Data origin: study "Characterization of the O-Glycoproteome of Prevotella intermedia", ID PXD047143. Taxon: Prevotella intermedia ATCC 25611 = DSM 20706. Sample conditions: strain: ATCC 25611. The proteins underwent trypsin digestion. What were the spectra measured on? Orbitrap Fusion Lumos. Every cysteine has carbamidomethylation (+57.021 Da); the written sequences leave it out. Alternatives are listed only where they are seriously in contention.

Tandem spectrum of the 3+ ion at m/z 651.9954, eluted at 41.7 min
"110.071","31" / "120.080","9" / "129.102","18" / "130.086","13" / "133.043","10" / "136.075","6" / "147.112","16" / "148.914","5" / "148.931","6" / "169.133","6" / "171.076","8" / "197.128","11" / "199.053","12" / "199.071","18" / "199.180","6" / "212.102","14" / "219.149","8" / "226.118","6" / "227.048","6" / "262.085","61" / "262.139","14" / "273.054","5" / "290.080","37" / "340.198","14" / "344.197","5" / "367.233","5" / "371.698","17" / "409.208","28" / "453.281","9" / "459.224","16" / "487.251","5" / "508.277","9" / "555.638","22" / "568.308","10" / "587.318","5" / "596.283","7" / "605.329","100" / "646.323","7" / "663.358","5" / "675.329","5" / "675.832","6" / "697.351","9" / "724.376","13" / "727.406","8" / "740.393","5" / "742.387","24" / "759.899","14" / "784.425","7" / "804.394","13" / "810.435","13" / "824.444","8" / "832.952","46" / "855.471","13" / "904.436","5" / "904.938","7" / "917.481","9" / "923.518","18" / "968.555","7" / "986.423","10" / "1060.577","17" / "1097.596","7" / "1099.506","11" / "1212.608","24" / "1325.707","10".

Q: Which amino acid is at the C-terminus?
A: Lysine (K)

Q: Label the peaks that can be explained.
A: y1 = 147.112; y2 = 262.139; y3 = 409.208; y4 = 508.277; y5 = 605.329; y6 = 742.387; y6^2 = 371.698; y7 = 855.471; y8 = 968.555; y9 = 1097.596; y11 = 1325.707; y11^2 = 663.358; y12^2 = 727.406; y13^2 = 784.425; y14^2 = 832.952; y14^3 = 555.638; b2 = 290.080; b8 = 986.423; b9 = 1099.506; b11^2 = 675.329; b15^2 = 904.436; y1-H2O = 129.102; y1-NH3 = 130.086; y5-H2O = 587.318; y6-H2O = 724.376; y14-NH3^2 = 824.444; a1 = 133.043; a2 = 262.085; precursor-NH3^3 = 646.323; internal PV-CO = 169.133; internal PV = 197.128; internal PN = 212.102; internal PNK = 340.198; internal PVF = 344.197; internal PNKL = 453.281; internal PVFD = 459.224; internal PNKLD = 568.308; internal PNKLDE = 697.351; imm(H) = 110.071; imm(F) = 120.080; b11^2 isotope = 675.832; b15^2 isotope = 904.938

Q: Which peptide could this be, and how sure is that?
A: CEPNKLDELLHPVFDK [0.99]